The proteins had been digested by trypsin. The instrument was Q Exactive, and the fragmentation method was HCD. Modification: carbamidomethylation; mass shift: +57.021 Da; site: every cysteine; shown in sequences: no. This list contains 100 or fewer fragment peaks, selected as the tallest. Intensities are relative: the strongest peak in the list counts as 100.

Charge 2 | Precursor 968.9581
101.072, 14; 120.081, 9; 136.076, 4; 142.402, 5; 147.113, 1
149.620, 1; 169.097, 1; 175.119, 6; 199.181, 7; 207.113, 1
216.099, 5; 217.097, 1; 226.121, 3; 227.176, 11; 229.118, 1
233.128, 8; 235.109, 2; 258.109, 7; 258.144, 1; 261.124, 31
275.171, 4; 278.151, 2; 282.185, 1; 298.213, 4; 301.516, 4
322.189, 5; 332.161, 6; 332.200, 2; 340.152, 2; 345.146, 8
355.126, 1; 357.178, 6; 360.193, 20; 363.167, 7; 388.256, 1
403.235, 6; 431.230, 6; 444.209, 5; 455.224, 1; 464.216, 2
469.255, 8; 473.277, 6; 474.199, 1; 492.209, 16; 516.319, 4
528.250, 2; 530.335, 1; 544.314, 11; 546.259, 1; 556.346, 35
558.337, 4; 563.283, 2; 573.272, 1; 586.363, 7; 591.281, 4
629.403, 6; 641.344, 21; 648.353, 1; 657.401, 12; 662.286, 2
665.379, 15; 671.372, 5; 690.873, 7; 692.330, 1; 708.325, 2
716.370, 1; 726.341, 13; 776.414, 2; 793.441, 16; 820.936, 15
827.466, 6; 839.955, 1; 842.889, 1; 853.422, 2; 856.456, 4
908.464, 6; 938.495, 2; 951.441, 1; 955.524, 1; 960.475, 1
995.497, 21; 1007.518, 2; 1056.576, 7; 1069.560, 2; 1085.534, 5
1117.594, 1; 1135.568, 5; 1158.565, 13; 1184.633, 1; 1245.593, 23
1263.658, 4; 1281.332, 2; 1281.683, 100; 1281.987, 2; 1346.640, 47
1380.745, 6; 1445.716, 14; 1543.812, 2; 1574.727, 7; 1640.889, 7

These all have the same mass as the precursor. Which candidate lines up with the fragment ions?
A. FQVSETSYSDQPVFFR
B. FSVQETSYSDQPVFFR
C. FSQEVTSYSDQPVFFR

(C)

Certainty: firm, 99%
Fragment assignments:
- 101.072: Q immonium
- 120.081: F immonium
- 136.076: Y immonium
- 175.119: y1+
- 207.113: a2+
- 217.097: b2-H2O+
- 235.109: b2+
- 322.189: y2+
- 357.178: internal QEV
- 363.167: b3+
- 444.209: internal SQEV
- 464.216: a4+
- 469.255: y3+
- 474.199: b4-H2O+
- 492.209: b4+
- 563.283: a5+
- 573.272: b5-H2O+
- 591.281: b5+
- 648.353: y5-NH3+
- 665.379: y5+
- 692.330: b6+
- 776.414: y6-NH3+
- 793.441: y6+
- 908.464: y7+
- 995.497: y8+
- 1158.565: y9+
- 1245.593: y10+
- 1346.640: y11+
- 1445.716: y12+
Probably co-isolated: LLAPYVPQTQGVDPALQK, 2+, precursor 969.54. Ions: y1+ 147.113, b2+ 227.176, y2+ 275.171, b3+ 298.213, y3+ 388.256, y5+ 556.346, b6+ 657.401, y6+ 671.372, y8+ 827.466, y9+ 955.524, y10+ 1056.576, y11+ 1184.633, y12+ 1281.683, y13+ 1380.745, y14+ 1543.812